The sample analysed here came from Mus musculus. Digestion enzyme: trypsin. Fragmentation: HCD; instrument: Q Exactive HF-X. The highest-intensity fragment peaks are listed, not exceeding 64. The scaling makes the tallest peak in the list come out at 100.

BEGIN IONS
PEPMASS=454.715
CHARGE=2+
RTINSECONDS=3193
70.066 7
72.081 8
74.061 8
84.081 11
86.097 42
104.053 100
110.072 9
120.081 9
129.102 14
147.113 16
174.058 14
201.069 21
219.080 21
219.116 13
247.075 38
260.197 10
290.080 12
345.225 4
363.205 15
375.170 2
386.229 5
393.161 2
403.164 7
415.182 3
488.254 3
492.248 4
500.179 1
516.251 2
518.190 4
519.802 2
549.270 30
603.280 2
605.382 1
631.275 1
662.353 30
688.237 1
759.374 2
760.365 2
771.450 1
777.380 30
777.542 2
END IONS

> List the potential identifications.
MDLGECLK
Estimated probability: 99%

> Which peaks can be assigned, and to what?
imm. K-17 84.081 | imm. L/I 86.097 | imm. M 104.053 | y1-18 129.102 | y1 147.113 | a2 219.080 | b2 247.075 | y2 260.197 | int. GEC 290.080 | y3 363.205 | int. LGEC 403.164 | int. DLGE 415.182 | y4 492.248 | y5 549.270 | y6 662.353 | y7-18 759.374 | y7 777.380

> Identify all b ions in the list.
b2.

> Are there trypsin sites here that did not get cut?
It has none.

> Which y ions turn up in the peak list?
y1, y2, y3, y4, y5, y6 and y7.